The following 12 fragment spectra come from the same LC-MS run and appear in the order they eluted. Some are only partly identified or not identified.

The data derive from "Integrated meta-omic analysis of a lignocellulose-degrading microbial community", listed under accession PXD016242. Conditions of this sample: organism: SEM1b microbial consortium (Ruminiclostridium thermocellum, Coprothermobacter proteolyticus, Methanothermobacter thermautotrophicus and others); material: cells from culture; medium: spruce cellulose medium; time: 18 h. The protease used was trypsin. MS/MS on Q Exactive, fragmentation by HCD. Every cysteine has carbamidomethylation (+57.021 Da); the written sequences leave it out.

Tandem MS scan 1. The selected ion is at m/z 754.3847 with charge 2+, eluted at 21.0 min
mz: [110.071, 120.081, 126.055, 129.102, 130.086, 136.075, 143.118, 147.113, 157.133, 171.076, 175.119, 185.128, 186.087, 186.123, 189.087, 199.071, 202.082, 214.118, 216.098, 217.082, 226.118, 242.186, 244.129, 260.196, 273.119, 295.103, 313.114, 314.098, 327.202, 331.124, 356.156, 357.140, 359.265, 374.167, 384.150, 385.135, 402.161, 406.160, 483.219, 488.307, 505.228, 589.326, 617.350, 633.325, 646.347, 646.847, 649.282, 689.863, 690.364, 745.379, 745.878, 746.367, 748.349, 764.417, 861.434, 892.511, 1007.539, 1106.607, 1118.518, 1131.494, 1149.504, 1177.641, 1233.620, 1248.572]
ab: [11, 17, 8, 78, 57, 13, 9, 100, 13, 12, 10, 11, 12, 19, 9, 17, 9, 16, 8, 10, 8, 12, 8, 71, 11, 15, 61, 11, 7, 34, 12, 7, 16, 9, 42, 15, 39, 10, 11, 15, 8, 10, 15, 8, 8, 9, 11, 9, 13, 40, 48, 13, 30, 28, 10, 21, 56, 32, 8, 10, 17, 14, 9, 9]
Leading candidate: Q[+0.9840]SNAVDKFEEVLK (98%)
PTMs: deamidation on Q1
Monoisotopic mass: 1506.7566 Da
Error: -1.2 ppm
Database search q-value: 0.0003
Protein: Conserved carboxylase region (Cthe_0701, A3DDA7)
Assigned peaks:
- F immonium, 120.081
- y1-H2O, 129.102
- y1-NH3, 130.086
- y1, 147.113
- internal NA, 186.087
- a2, 189.087
- b2-H2O, 199.071
- internal SN, 202.082
- b2, 217.082
- y2-H2O, 242.186
- internal DK, 244.129
- y2, 260.196
- internal SNA, 273.119
- b3-H2O, 313.114
- b3-NH3, 314.098
- b3, 331.124
- y3, 359.265
- a4, 374.167
- b4-H2O, 384.150
- b4-NH3, 385.135
- b4, 402.161
- internal FEE, 406.160
- b5-H2O, 483.219
- y4, 488.307
- internal FEEV, 505.228
- y10^2, 589.326
- y5, 617.350
- y11^2, 646.347
- y11^2 isotope, 646.847
- y12^2, 689.863
- y12^2 isotope, 690.364
- precursor-H2O^2, 745.379
- precursor-NH3^2, 745.878
- y6, 764.417
- y7, 892.511
- y8, 1007.539
- y9, 1106.607
- b10-H2O, 1131.494
- b10, 1149.504
- y10, 1177.641
- b11, 1248.572

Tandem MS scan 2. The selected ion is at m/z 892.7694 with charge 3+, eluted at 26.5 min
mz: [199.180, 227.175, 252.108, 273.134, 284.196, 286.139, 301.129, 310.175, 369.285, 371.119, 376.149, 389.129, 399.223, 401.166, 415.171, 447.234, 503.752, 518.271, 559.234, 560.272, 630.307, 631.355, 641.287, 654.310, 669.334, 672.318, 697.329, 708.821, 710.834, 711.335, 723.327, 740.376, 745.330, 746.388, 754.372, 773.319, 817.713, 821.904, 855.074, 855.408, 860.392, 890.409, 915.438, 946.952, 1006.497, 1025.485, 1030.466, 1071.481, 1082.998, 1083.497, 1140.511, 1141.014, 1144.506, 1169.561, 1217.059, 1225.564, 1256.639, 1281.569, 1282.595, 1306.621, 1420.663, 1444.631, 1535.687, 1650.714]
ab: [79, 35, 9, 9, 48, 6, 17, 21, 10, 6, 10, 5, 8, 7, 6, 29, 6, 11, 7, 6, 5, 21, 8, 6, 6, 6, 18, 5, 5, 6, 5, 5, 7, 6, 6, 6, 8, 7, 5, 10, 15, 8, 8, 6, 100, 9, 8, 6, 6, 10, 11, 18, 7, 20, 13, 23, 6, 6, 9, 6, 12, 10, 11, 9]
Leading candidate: ILGLDDSALKDN[+0.9840]NHYPYDLAHYK (98%)
PTMs: deamidation on N12
Monoisotopic mass: 2675.2867 Da
Error: -0.1 ppm
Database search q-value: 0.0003
Assigned peaks:
- a2, 199.180
- b2, 227.175
- internal NH, 252.108
- internal HY-CO, 273.134
- b3, 284.196
- internal GLD, 286.139
- internal HY, 301.129
- y2, 310.175
- internal PYD, 376.149
- internal DDSA, 389.129
- internal LGLD, 399.223
- internal GLDD, 401.166
- internal NHY, 415.171
- y3, 447.234
- y8^2, 503.752
- y4, 518.271
- internal PYDLA, 560.272
- y5, 631.355
- internal PYDLAH, 697.329
- y11^2, 710.834
- y11^2 isotope, 711.335
- y6, 746.388
- b14^2, 754.372
- y22^3, 855.074
- y22^3 isotope, 855.408
- y8, 1006.497
- y17^2, 1025.485
- y18^2, 1082.998
- y18^2 isotope, 1083.497
- y19^2, 1140.511
- y19^2 isotope, 1141.014
- y9, 1169.561
- y21-NH3^2, 1217.059
- y21^2, 1225.564
- b12, 1256.639
- y10, 1306.621
- y11, 1420.663
- y12, 1535.687
- y13, 1650.714

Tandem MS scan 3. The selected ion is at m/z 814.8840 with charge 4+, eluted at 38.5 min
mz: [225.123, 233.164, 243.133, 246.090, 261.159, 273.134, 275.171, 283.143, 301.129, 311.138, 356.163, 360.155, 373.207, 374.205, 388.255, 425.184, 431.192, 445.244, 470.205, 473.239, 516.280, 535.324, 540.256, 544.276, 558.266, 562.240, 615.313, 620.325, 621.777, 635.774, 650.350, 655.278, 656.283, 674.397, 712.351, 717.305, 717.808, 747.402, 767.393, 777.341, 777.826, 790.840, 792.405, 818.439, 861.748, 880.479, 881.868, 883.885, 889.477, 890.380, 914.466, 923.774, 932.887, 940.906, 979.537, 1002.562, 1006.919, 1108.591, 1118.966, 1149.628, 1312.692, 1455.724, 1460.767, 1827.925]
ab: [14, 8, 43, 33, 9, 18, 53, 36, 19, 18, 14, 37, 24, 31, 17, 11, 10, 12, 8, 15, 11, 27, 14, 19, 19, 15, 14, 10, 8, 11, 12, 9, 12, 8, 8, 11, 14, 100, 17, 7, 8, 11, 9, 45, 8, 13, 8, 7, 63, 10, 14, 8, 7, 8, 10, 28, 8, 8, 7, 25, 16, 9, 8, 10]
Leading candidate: EIMNWGSYM[+15.9949]HSHGLHFYFLAAPDFIAGK selected as M+1 (80%)
Assigned peaks:
- b2-H2O, 225.123
- internal FL-CO, 233.164
- b2, 243.133
- internal MN, 246.090
- internal FL, 261.159
- internal NW-CO, 273.134
- y3, 275.171
- internal FY-CO, 283.143
- internal NW, 301.129
- internal FY, 311.138
- b3-H2O, 356.163
- internal PDF, 360.155
- y7^2, 374.205
- y4, 388.255
- internal APDF, 431.192
- y9^2, 445.244
- b4-H2O, 470.205
- internal PDFI, 473.239
- y5, 535.324
- internal PDFIA, 544.276
- y6, 650.350
- b5-H2O, 656.283
- y7, 747.402
- y8, 818.439
- y9, 889.477
- y10, 1002.562
- b18-NH3^2, 1118.966
- y11, 1149.628
- y12, 1312.692

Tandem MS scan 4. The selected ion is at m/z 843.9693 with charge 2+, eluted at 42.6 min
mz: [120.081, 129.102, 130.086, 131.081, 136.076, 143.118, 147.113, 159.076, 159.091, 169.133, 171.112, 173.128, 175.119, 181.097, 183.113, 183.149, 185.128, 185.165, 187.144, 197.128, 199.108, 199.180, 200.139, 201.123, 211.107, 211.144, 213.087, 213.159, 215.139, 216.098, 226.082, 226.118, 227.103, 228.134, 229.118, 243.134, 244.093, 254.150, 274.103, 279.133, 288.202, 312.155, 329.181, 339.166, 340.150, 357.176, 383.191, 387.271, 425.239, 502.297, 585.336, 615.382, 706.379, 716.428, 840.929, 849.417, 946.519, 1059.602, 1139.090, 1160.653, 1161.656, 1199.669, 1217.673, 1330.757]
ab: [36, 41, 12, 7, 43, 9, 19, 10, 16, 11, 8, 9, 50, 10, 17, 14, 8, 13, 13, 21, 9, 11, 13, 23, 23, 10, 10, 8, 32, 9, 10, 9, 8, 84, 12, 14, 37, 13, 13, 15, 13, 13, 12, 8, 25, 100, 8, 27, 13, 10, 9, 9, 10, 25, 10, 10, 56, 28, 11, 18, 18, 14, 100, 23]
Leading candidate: LNQ[+0.9840]IGTLTETLDVIR (90%); or LN[+0.9840]QIGTLTETLDVIR (5%)
The doubt is over which residue is modified.
PTMs: deamidation on Q3
Monoisotopic mass: 1685.9200 Da
Error: +2.4 ppm
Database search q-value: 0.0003
Protein: Enolase (eno, B5Y9E0)
Assigned peaks (best match):
- internal GT-CO, 131.081
- internal IG-CO, 143.118
- internal GT, 159.076
- internal IG, 171.112
- y1, 175.119
- internal VI-CO, 185.165
- internal TL-CO, 187.144
- internal TL-H2O, 197.128
- a2, 200.139
- internal LD-CO, 201.123
- b2-NH3, 211.107
- internal VI, 213.159
- internal TL, 215.139
- internal NQ[+0.9840]-CO, 216.098
- b2, 228.134
- internal LD, 229.118
- internal Q[+0.9840]I, 243.134
- internal NQ[+0.9840], 244.093
- y2, 288.202
- a3, 329.181
- b3-H2O, 339.166
- b3-NH3, 340.150
- b3, 357.176
- y3, 387.271
- y4, 502.297
- y5, 615.382
- y6, 716.428
- y8, 946.519
- y9, 1059.602
- y10, 1160.653
- y10 isotope, 1161.656
- y11-H2O, 1199.669
- y11, 1217.673
- y12, 1330.757

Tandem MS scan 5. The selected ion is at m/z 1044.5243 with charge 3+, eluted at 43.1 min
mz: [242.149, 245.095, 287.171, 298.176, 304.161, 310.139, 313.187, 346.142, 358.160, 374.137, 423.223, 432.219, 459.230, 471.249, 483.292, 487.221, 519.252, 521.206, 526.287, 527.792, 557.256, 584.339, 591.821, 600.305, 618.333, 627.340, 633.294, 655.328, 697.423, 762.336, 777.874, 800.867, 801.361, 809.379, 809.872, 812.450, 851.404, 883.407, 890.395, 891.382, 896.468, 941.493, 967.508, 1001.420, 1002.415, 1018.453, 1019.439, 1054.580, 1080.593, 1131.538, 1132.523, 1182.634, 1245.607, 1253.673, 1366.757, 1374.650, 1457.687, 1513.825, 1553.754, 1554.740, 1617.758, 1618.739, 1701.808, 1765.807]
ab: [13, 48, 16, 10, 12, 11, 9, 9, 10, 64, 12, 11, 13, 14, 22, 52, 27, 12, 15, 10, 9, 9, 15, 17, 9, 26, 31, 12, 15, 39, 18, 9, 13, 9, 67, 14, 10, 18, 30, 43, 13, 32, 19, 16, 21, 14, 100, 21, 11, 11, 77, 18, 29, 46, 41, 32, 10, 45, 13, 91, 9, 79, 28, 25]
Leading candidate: TGKPVTLDELQAIFPM[+15.9949]ELIQQ[+0.9840]ENSQER (80%); or TGKPVTLDELQAIFPM[+15.9949]ELIQ[+0.9840]QENSQER (20%)
The doubt is over which residue is modified.
Protein: Tryptophan synthase beta chain (trpB, A3DER4)
Assigned peaks (best match):
- b5^2, 242.149
- internal PM[+15.9949], 245.095
- b3, 287.171
- internal PVT, 298.176
- y2, 304.161
- internal LQA, 313.187
- internal LDE, 358.160
- internal PM[+15.9949]E, 374.137
- y3, 432.219
- b9^2, 471.249
- b5, 483.292
- internal PM[+15.9949]EL, 487.221
- y4, 519.252
- internal FPM[+15.9949]E, 521.206
- internal PVTLD, 526.287
- b10^2, 527.792
- b6, 584.339
- b11^2, 591.821
- internal PM[+15.9949]ELI, 600.305
- b12-H2O^2, 618.333
- b12^2, 627.340
- y5, 633.294
- internal PVTLDE, 655.328
- b7, 697.423
- y6, 762.336
- y13-CH4SO^2, 777.874
- y13-H2O^2, 800.867
- y13-NH3^2, 801.361
- y13^2, 809.872
- b8, 812.450
- y14-CH4SO^2, 851.404
- y14^2, 883.407
- y7, 891.382
- b9, 941.493
- y8-H2O, 1001.420
- y8-NH3, 1002.415
- y8, 1019.439
- b10, 1054.580
- y9, 1132.523
- b11, 1182.634
- y10, 1245.607
- b12, 1253.673
- b13, 1366.757
- y11, 1374.650
- y12-CH4SO, 1457.687
- b14, 1513.825
- y13-CH4SO, 1554.740
- y13, 1618.739
- y14-CH4SO, 1701.808
- y14, 1765.807

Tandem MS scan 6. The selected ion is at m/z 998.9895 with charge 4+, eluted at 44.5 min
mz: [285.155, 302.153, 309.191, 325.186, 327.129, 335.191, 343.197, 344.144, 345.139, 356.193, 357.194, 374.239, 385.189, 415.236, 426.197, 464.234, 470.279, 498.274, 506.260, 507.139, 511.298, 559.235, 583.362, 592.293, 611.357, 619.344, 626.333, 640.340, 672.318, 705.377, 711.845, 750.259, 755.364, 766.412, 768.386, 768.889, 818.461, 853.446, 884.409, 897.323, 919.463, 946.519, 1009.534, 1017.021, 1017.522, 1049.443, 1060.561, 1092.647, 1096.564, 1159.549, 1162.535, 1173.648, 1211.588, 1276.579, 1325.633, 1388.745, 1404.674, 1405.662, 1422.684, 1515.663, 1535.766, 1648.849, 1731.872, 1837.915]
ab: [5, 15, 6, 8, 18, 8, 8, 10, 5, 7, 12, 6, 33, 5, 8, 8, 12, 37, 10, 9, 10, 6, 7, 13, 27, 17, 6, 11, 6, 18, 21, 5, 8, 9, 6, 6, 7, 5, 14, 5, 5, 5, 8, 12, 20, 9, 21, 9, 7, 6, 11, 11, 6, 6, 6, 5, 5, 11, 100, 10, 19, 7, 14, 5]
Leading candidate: DKVYIFSGVM[+15.9949]EDDITTGAPVGMIIPNDVIEDEHINK selected as M+2 (98%)
PTMs: oxidation on M10
Monoisotopic mass: 3989.9278 Da
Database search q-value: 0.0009
Protein: Chorismate synthase (aroC, A3DDD8)
Assigned peaks:
- internal GMI, 302.153
- b3-H2O, 325.186
- internal PND, 327.129
- b3, 343.197
- internal DDI, 344.144
- y3, 374.239
- internal PVGM, 385.189
- internal GMII, 415.236
- internal PNDV, 426.197
- internal PVGMI, 498.274
- b4, 506.260
- internal M[+15.9949]EDD, 507.139
- y4, 511.298
- internal PVGMII, 611.357
- b5, 619.344
- y5, 640.340
- y12^2, 711.845
- y6, 755.364
- b6, 766.412
- y13^2, 768.386
- y13^2 isotope, 768.889
- b7, 853.446
- y7, 884.409
- b9, 1009.534
- y18^2, 1017.021
- y18^2 isotope, 1017.522
- y9, 1096.564
- y10, 1211.588
- y11, 1325.633
- y12-H2O, 1404.674
- y12-NH3, 1405.662
- y12, 1422.684
- b13, 1515.663
- y13, 1535.766
- y14, 1648.849

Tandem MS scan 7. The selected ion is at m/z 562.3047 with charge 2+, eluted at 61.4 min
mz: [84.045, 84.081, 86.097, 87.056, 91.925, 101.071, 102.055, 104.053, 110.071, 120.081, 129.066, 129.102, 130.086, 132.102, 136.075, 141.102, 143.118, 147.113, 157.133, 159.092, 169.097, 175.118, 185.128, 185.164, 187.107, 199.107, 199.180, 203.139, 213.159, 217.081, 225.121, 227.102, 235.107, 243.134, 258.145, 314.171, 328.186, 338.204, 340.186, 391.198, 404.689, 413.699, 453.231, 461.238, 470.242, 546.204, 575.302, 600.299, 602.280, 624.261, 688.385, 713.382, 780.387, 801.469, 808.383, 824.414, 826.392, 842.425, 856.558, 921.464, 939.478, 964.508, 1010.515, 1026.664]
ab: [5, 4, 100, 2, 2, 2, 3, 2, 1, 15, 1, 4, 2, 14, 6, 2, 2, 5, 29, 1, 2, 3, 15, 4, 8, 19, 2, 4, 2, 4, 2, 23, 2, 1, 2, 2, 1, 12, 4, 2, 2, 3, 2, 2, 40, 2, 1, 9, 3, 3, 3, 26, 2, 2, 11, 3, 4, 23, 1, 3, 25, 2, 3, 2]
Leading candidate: LAPEIFDLAL with a sodium ion in place of a proton (+21.982 Da); the site is not settled (90%)
Protein: Pyruvate carboxyltransferase (Cthe_3157, A3DK73)
Assigned peaks:
- E-H2O immonium, 84.045
- L/I immonium, 86.097
- E immonium, 102.055
- F immonium, 120.081
- y1, 132.102
- internal AP-CO, 141.102
- a2, 157.133
- internal AP, 169.097
- b2, 185.128
- internal PE-CO, 199.107
- y2, 203.139
- internal EI-H2O, 225.121
- internal PE, 227.102
- internal EI, 243.134
- internal PEI, 340.186
- y4, 453.231
- y5, 600.299
- internal PEIFD[+21.9819], 624.261
- y6, 713.382
- a7, 780.387
- b7, 808.383
- y7-H2O, 824.414
- y7, 842.425
- b8, 921.464
- y8, 939.478
- y9, 1010.515

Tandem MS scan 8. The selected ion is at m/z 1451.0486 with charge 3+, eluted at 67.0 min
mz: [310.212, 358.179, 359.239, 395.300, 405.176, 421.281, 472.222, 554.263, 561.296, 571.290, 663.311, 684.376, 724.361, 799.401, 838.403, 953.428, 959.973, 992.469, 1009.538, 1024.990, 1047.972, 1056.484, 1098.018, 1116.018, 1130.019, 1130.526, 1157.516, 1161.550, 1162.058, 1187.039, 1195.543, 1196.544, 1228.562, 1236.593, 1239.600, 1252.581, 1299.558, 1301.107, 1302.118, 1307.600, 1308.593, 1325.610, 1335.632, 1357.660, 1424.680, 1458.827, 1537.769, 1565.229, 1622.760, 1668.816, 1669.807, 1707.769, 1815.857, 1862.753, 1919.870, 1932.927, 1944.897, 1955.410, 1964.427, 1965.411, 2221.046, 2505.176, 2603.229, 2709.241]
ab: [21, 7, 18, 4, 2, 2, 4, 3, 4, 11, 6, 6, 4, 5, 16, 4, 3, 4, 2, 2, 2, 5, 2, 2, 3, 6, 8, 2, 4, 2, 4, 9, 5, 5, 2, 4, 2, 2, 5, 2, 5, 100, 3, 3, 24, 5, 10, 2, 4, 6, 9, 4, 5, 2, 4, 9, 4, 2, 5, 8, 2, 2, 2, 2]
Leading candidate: VLPIPLM[+15.9949]NVIN[+0.9840]GGVHADSGLDFQEFMIVPAGFDNYSDALR selected as M+2 (60%); or VLPIPLM[+15.9949]N[+0.9840]VINGGVHADSGLDFQEFMIVPAGFDNYSDALR selected as M+2 (15%); or VLPIPLM[+15.9949]NVINGGVHADSGLDFQ[+0.9840]EFMIVPAGFDNYSDALR selected as M+2 (5%); or VLPIPLM[+15.9949]NVINGGVHADSGLDFQEFMIVPAGFDNYSDALR selected as M+3 (5%)
The extra dalton could be deamidation or an isotope peak.
Protein: Enolase (eno, B5Y9E0)
Assigned peaks (best match):
- b3, 310.212
- internal PLM[+15.9949], 358.179
- y3, 359.239
- internal FQE, 405.176
- internal LPIP, 421.281
- internal PLM[+15.9949]N, 472.222
- y5, 561.296
- internal PLM[+15.9949]NV, 571.290
- y12^2, 663.311
- internal PLM[+15.9949]NVI, 684.376
- y6, 724.361
- y7, 838.403
- y8, 953.428
- y10, 1157.516
- y11, 1228.562
- y12-H2O, 1307.600
- y12-NH3, 1308.593
- y12, 1325.610
- y13, 1424.680
- y14, 1537.769
- y15, 1668.816
- y15 isotope, 1669.807
- y16, 1815.857
- y17, 1944.897
- y36-NH3^2, 1955.410
- y22, 2505.176

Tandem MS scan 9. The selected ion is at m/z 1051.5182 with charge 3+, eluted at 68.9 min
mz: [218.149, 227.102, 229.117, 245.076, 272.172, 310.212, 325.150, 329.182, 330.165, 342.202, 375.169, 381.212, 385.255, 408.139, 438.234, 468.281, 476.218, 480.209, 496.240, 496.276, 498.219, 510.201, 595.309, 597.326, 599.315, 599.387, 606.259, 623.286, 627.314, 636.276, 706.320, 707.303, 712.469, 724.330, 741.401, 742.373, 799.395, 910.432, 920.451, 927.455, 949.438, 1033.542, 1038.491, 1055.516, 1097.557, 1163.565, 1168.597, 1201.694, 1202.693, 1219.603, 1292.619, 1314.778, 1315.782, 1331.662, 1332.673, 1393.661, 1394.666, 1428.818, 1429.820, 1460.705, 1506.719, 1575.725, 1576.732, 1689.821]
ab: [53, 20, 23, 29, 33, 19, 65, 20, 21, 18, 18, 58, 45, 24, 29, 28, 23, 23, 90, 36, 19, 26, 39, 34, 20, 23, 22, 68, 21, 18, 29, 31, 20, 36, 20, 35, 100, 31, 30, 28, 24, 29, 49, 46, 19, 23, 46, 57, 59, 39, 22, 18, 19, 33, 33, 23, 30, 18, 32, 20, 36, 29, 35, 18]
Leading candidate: FTM[+15.9949]NITPVLGEMLLDEYLQQGFVDYAK selected as M+1 (99%)
PTMs: oxidation on M3
Monoisotopic mass: 3150.5294 Da
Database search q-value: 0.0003
Protein: Probable alpha-amylase, GH57 family (COPRO5265_1305, B5YA09)
Assigned peaks:
- y2, 218.149
- internal LD, 229.117
- internal DE, 245.076
- internal PVL, 310.212
- internal NIT, 329.182
- internal LLD, 342.202
- internal M[+15.9949]NI, 375.169
- y3, 381.212
- internal DEY, 408.139
- internal TM[+15.9949]NI, 476.218
- y4, 496.240
- internal PVLGE, 496.276
- b4, 510.201
- y5, 595.309
- b5-NH3, 606.259
- b5, 623.286
- internal PVLGEM, 627.314
- b6-H2O, 706.320
- b6-NH3, 707.303
- b6, 724.330
- y6, 742.373
- y7, 799.395
- y8-NH3, 910.432
- b8, 920.451
- y8, 927.455
- b9, 1033.542
- y9-NH3, 1038.491
- y9, 1055.516
- y10, 1168.597
- b11, 1219.603
- y11, 1331.662
- y11 isotope, 1332.673
- y12, 1460.705
- y13, 1575.725
- y13 isotope, 1576.732

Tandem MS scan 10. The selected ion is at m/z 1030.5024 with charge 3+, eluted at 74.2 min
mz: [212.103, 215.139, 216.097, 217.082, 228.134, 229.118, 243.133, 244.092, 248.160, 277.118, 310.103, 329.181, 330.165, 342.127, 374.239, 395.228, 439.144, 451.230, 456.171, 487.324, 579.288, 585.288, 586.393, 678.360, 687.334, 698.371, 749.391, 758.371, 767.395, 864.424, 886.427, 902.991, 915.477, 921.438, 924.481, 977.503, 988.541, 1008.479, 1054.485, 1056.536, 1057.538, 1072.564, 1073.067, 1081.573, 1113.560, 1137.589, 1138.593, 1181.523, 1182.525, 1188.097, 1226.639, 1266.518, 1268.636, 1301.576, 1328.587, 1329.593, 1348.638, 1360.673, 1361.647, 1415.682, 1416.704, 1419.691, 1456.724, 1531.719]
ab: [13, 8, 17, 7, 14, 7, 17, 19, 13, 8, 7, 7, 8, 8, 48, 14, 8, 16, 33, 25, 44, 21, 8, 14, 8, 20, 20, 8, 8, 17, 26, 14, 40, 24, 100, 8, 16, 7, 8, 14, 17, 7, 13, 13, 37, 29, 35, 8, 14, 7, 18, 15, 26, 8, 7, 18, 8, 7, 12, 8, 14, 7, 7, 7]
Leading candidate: NPDEIFDDPSIGIVVETIGGIGAAYEFTK with a sodium ion in place of a proton (+21.982 Da) (unlocalised) (40%)
Assigned peaks:
- b2, 212.103
- y2, 248.160
- b3-NH3, 310.103
- y3, 395.228
- b4-NH3, 439.144
- b4, 456.171
- y5, 687.334
- y6, 758.371
- y8, 886.427
- y10, 1056.536
- y10 isotope, 1057.538
- y11, 1113.560
- y12, 1226.639
- y14, 1456.724

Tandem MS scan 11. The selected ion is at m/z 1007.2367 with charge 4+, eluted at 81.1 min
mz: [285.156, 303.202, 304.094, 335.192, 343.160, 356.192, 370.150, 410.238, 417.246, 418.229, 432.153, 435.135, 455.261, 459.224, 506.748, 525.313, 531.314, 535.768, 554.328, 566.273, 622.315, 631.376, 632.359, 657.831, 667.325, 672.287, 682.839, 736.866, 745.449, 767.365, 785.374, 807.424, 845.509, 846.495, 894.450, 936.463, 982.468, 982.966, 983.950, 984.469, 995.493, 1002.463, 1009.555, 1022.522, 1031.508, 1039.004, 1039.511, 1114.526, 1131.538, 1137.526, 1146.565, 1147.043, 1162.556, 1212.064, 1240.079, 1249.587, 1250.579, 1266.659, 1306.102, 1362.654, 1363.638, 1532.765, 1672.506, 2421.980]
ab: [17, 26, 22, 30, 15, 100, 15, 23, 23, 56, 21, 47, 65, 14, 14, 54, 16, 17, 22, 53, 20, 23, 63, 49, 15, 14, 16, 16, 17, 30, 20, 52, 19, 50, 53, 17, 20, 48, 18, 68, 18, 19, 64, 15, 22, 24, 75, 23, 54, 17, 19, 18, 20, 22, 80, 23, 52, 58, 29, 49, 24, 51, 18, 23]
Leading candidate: VDQGGGGTIAQFVANMGMDVIDCGVAVLSMHSPFEVTSK selected as M+1 (85%); or VDQGGGGTIAQFVAN[+0.9840]MGMDVIDCGVAVLSMHSPFEVTSK (5%)
The extra dalton could be deamidation or an isotope peak.
PTMs: only the fixed ones
Monoisotopic mass: 4023.8839 Da
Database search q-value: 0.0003
Protein: M18 family aminopeptidase (Cthe_0726, A3DDD2)
Assigned peaks (best match):
- internal VAN, 285.156
- internal GMD, 304.094
- y3, 335.192
- b3, 343.160
- internal DCGV, 432.153
- internal MGMD, 435.135
- internal MDVI, 459.224
- b8, 672.287
- b9-H2O, 767.365
- b9, 785.374
- y7, 807.424
- y8, 894.450
- y18^2, 982.468
- y18^2 isotope, 982.966
- b11, 984.469
- precursor-H2O^4, 1002.463
- y9, 1031.508
- y19^2, 1039.004
- y19^2 isotope, 1039.511
- b12-NH3, 1114.526
- b12, 1131.538
- y21-NH3^2, 1137.526
- y10, 1162.556
- y23^2, 1240.079
- y11, 1249.587
- y11 isotope, 1250.579
- y12, 1362.654
- y14, 1532.765

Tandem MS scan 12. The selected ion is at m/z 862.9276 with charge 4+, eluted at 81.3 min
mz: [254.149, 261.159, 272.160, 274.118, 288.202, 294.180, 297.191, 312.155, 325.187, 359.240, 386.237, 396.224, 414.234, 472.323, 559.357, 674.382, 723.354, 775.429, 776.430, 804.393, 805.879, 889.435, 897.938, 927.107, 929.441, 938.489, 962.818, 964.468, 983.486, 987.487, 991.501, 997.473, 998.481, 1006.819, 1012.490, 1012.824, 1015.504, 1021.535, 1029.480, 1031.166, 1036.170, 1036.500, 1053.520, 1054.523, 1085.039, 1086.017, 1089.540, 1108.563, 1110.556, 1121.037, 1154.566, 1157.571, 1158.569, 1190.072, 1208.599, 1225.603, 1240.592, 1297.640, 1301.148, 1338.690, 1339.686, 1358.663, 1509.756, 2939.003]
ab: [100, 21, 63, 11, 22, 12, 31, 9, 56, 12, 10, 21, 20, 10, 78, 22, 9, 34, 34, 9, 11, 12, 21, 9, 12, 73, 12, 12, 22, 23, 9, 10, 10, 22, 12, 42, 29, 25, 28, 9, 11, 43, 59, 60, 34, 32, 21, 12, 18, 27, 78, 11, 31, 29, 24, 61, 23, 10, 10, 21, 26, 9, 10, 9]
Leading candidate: GLTAASGIDALTHALEAYVSM[+15.9949]LATDYTDSLALR and a sodium ion in place of a proton (+21.982 Da), position not fixed by the fragments (90%)
Protein: Aldehyde-alcohol dehydrogenase (Cthe_0423, A3DCI2)
Assigned peaks:
- b3-H2O, 254.149
- b3, 272.160
- y2, 288.202
- b4-H2O, 325.187
- y3, 359.240
- a5, 386.237
- b5-H2O, 396.224
- b5, 414.234
- y4, 472.323
- y5, 559.357
- y6, 674.382
- y7, 775.429
- b18^2, 889.435
- y8, 938.489
- y26^3, 964.468
- y27^3, 983.486
- y28^3, 1012.490
- y28^3 isotope, 1012.824
- y29^3, 1036.170
- y9-NH3, 1036.500
- y9, 1053.520
- y9 isotope, 1054.523
- y20^2, 1121.037
- y10, 1154.566
- y11, 1225.603
- y12, 1338.690
- y12 isotope, 1339.686